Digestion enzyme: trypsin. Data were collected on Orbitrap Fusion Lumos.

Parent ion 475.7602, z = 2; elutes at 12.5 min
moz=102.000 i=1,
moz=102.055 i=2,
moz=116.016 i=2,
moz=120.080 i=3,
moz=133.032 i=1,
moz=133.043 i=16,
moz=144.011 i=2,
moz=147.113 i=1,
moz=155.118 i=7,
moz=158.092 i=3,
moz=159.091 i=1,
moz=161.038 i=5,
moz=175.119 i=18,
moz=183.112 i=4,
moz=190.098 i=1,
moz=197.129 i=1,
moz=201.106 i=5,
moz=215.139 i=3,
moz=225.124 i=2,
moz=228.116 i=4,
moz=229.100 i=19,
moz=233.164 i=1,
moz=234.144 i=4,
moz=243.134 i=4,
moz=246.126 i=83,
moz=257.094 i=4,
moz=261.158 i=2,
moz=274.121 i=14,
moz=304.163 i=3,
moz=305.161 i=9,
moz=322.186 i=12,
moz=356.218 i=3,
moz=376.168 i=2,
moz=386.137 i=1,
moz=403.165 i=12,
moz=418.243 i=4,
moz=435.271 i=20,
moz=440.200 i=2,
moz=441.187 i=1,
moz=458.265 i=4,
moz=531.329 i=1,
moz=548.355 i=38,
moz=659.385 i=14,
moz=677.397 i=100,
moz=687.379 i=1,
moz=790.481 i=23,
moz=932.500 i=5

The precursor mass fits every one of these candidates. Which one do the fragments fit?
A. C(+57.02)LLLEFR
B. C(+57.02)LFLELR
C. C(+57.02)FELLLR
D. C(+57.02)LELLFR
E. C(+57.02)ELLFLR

Candidate D. A count of matched b and y ions gives 5 for A, 4 for B, 2 for C, 8 for D and 5 for E.

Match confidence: confident
Fragment ions: Imm-E (102.055); Imm-F (120.080); a1 (133.043); y1-NH3 (158.092); y1 (175.119); int(LE-CO) (215.139); int(LE-H2O) (225.124); int(LF-CO) (233.164); int(LE) (243.134); a2 (246.126); int(LF) (261.158); b2 (274.121); y2-NH3 (305.161); y2 (322.186); int(LEL) (356.218); b3 (403.165); y3-NH3 (418.243); y3 (435.271); y4-NH3 (531.329); y4 (548.355); y5-H2O (659.385); y5 (677.397); y6 (790.481)